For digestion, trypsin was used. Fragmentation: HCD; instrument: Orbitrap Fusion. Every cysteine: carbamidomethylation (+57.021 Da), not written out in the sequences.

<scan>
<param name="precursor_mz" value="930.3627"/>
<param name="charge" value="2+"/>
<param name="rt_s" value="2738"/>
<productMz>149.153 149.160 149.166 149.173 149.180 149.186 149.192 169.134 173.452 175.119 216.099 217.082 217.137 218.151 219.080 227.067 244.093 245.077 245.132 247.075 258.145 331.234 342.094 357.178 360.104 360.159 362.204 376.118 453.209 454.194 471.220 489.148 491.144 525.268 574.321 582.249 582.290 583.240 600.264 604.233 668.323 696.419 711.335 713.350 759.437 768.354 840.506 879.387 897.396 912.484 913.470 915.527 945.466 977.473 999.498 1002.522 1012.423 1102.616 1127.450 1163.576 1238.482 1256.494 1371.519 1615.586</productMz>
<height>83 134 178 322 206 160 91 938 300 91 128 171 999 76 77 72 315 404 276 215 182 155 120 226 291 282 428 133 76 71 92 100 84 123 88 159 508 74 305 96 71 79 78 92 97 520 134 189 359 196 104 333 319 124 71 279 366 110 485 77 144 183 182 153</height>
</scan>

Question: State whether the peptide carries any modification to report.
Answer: Yes - deamidation on N7.

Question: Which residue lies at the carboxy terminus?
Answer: K, that is, lysine.

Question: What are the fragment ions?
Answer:
y3 +SQK: 362.204
y4 +Y: 525.268
y5 +G: 582.290
y6 +E: 711.335
y7 +G: 768.354
y8 +E: 897.396
y9 +D: 1012.423
y10 +N[+0.9840]: 1127.450
y11 +E: 1256.494
y12 +D: 1371.519
y14 +DE: 1615.586
b2 +IM: 245.132
b3 +D: 360.159
b5 +ED: 604.233
y2-NH3: 258.145
y8-H2O: 879.387
y11-H2O: 1238.482
a2: 217.137
internal SQ: 216.099
internal DE-CO: 217.082
internal MD-CO: 219.080
internal DE-H2O: 227.067
internal GEG: 244.093
internal DE: 245.077
internal MD: 247.075
internal DED-H2O: 342.094
internal DED: 360.104
internal MDE: 376.118
internal DEDE: 489.148
internal MDED: 491.144

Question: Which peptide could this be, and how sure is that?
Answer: IMDEDEN[+0.9840]DEGEGYSQK
Assignment confidence: secure

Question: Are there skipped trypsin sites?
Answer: No missed cleavages.